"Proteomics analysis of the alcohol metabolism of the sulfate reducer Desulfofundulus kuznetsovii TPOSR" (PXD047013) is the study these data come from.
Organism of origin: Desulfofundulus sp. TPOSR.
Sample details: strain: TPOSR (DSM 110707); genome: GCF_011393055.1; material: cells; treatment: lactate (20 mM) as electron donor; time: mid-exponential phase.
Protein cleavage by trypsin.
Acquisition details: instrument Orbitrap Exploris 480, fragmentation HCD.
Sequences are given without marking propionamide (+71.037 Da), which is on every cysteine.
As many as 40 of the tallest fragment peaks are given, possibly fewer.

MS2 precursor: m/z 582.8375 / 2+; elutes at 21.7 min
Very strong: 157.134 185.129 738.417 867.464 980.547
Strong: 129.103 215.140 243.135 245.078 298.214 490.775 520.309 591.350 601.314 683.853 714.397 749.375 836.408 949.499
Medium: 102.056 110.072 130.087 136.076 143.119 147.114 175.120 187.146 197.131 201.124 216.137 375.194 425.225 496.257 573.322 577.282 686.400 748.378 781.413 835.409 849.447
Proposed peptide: AILEFASASKK, 99%
Modified residues: none
Calculated monoisotopic mass: 1163.6550 Da
Precursor error: +4.7 ppm
Backbone bonds with an ion: 6 of 10
Observed mass: 1163.660 Da
Residues the ladder does not order: A1-I2, S7-K10
Ions assigned: 102.056 = Imm-E | 129.103 = y(1)-H2O | 130.087 = y(1)-NH3 | 147.114 = y(1) | 157.134 = a(2) | 185.129 = b(2) | 215.140 = internal LE-CO | 216.137 = internal SK | 243.135 = internal LE | 298.214 = b(3) | 425.225 = y(8)-H2O^2 | 490.775 = y(9)^2 | 520.309 = y(5) | 591.350 = y(6) | 738.417 = y(7) | 849.447 = y(8)-H2O | 867.464 = y(8) | 980.547 = y(9)